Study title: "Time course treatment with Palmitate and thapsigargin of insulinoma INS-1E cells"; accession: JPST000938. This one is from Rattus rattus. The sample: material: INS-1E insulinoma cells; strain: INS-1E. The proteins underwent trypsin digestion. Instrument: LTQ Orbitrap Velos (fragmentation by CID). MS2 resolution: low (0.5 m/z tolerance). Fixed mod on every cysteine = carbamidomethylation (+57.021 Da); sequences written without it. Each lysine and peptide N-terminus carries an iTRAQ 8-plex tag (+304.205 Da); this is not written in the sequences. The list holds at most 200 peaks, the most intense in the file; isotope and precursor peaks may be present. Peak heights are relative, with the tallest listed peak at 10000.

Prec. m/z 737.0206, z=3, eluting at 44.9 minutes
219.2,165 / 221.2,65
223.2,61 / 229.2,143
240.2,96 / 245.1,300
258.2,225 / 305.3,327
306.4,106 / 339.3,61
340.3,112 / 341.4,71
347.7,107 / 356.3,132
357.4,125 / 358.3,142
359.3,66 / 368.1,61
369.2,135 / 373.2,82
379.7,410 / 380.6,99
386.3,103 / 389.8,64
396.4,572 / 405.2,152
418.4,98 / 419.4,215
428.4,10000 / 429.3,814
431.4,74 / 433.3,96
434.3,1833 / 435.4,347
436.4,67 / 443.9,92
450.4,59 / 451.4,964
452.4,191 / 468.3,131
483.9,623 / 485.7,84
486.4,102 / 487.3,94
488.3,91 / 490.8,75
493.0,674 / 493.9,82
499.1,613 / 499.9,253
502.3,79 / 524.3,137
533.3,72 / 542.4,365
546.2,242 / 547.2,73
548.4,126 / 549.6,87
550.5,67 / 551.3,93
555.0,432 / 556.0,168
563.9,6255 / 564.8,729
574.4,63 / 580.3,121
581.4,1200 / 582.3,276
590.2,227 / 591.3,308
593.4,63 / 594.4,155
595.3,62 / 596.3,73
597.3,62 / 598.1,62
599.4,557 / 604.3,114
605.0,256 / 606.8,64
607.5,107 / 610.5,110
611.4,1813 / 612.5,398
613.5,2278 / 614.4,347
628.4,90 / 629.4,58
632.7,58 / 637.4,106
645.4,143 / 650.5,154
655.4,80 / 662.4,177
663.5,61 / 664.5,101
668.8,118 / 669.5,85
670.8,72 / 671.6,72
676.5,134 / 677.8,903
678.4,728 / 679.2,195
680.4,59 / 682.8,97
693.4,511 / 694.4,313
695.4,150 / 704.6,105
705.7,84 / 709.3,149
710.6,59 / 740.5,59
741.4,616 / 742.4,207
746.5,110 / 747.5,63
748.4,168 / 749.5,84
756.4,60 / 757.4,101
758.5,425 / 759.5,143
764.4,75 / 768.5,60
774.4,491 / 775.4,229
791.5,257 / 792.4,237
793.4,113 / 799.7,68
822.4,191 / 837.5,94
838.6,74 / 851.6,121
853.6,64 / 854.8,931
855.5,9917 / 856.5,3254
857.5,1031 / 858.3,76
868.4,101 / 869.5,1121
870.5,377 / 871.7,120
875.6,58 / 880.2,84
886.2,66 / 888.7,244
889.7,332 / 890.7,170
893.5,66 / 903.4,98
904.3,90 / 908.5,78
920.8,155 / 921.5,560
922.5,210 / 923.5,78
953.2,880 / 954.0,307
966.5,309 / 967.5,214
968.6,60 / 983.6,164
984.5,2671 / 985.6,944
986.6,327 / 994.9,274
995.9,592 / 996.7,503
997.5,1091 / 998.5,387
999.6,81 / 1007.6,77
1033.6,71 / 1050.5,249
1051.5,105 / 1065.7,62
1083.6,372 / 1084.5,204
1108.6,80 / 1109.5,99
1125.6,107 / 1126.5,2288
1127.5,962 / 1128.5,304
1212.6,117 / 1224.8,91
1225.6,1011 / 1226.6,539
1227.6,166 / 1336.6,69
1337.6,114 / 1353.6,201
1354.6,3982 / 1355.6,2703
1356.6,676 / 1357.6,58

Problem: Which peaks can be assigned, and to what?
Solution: 451.4: y1; 611.4: y2; 758.5: y3; 379.7: y3^2+; 855.5: y4; 428.4: y4^2+; 984.5: y5; 1083.6: y6; 542.4: y6^2+; 434.3: b1; 581.4: b2; 869.5: b4; 997.5: b5; 1126.5: b6; 563.9: b6^2+; 1225.6: b7; 613.5: b7^2+; 1354.6: b8; 677.8: b8^2+; 966.5: y5-H2O; 435.4: b1 iso1; 452.4: y1 iso1; 582.3: b2 iso1; 612.5: y2 iso1; 759.5: y3 iso1; 856.5: y4 iso1; 870.5: b4 iso1; 985.6: y5 iso1; 998.5: b5 iso1; 1084.5: y6 iso1; 1127.5: b6 iso1; 1226.6: b7 iso1; 1355.6: b8 iso1

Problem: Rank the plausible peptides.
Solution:
#1 EFCQQEVEPM(+15.99)CK 0.99